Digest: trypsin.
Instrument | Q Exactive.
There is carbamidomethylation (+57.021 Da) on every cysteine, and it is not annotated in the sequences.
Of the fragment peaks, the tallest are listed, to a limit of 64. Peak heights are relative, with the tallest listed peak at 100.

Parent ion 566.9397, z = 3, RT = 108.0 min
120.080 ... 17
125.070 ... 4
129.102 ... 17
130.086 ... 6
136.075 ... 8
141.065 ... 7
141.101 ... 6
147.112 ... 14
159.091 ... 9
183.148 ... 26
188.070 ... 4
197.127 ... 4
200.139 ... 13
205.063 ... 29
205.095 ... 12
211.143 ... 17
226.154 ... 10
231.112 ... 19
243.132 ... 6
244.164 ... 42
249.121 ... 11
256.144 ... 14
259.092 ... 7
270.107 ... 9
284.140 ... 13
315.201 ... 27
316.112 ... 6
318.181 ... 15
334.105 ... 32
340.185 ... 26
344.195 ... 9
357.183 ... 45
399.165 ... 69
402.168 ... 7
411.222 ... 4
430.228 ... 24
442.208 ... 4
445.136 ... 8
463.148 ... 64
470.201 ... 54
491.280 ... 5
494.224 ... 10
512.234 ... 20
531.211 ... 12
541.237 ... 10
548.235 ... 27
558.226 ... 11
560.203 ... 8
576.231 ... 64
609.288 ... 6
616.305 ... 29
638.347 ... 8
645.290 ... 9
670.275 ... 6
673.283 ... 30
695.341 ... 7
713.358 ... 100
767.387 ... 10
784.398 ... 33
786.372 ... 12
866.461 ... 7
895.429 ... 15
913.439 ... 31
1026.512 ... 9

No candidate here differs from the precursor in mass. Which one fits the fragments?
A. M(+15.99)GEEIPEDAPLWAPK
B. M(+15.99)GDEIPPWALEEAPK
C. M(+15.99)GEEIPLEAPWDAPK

C

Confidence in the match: very strong, 99%
Annotated peaks: 129.10 = y1-H2O | 130.09 = y1-NH3 | 141.07 = b2-CH4SO | 147.11 = y1 | 159.09 = imm W | 183.15 = internal IP-CO | 205.06 = b2 | 211.14 = internal IP | 226.15 = y2-H2O | 243.13 = internal EI | 244.16 = y2 | 256.14 = internal PW-CO | 259.09 = internal EE | 270.11 = b3-CH4SO | 284.14 = internal PW | 315.20 = y3 | 316.11 = internal GEE | 334.11 = b3 | 340.19 = internal EIP | 357.18 = y6²⁺ | 399.17 = internal PWD | 411.22 = internal PLEA | 430.23 = y4 | 445.14 = b4-H2O | 463.15 = b4 | 470.20 = internal APWD | 512.23 = b5-CH4SO | 548.24 = a5 | 558.23 = b5-H2O | 576.23 = b5 | 609.29 = b6-CH4SO | 616.31 = y5 | 645.29 = a6 | 673.28 = b6 | 713.36 = y6 | 784.40 = y7 | 786.37 = b7 | 895.43 = y8-H2O | 913.44 = y8 | 1026.51 = y9